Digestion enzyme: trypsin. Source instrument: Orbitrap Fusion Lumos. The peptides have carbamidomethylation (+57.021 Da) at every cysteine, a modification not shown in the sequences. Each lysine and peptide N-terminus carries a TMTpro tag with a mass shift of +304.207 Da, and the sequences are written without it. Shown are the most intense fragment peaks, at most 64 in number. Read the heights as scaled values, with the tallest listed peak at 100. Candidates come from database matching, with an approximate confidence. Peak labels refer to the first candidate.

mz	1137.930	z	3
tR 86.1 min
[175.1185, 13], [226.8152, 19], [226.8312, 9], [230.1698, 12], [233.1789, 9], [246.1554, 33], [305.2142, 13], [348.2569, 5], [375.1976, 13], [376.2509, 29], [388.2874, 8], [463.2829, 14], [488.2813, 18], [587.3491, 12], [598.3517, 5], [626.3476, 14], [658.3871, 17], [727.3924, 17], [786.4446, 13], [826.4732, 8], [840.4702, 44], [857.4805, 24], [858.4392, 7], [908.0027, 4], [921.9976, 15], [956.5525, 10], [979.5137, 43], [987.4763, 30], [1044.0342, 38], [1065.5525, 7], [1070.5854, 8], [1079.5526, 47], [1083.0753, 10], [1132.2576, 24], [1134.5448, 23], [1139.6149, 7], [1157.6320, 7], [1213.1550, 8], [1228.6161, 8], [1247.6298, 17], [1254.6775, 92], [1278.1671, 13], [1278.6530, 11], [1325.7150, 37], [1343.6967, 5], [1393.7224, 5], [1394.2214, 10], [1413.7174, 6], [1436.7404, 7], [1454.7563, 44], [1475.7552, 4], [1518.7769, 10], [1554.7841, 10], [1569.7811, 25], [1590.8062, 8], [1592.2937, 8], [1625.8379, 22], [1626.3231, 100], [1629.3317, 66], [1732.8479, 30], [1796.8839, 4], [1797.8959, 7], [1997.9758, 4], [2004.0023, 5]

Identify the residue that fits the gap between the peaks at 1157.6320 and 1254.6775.
The gap amounts to 97.0455; the matching residue is proline (P) at residue mass 97.0528.

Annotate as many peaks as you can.
175.1185: y1 +R | 246.1554: y2 +A | 375.1976: y3 +E | 488.2813: y4 +I | 587.3491: y5 +V | 658.3871: y6 +A | 786.4446: y7 +Q | 857.4805: y8 +A | 956.5525: y9 +V | 1070.5854: y10 +N | 1157.6320: y11 +S | 1254.6775: y12 +P | 1325.7150: y13 +A | 1454.7563: y14 +E | 1569.7811: y15 +D | 1732.8479: y16 +Y | 1083.0753: y17++ +K | 1139.6149: y18++ +L | 1213.1550: y19++ +F | 1393.7224: y22++ +TME | 1518.7769: y24++ +SY | 376.2509: b1 +A | 463.2829: b2 +S | 626.3476: b3 +Y | 727.3924: b4 +T | 858.4392: b5 +M | 987.4763: b6 +E | 1134.5448: b7 +F | 1247.6298: b8 +L | 840.4702: b9++ +K | 921.9976: b10++ +Y | 979.5137: b11++ +D | 1044.0342: b12++ +E | 1079.5526: b13++ +A | 1228.6161: b16++ +PSN | 1436.7404: y14-H2O | 348.2569: a1 | 598.3517: a3 | 1132.2576: parent-NH3+++ | 305.2142: intact tag | 1394.2214: y22++ M+1

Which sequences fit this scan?
#1 ASYTMEFLKYDEAPSNVAQAVIEAR (99%)

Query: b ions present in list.
b1, b2, b3, b4, b5, b6, b7, b8, b9, b10, b11, b12, b13 and b16.

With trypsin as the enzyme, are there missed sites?
Missed cleavage count: 1; located after K9.

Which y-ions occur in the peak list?
y1, y2, y3, y4, y5, y6, y7, y8, y9, y10, y11, y12, y13, y14, y15, y16, y17, y18, y19, y22 and y24.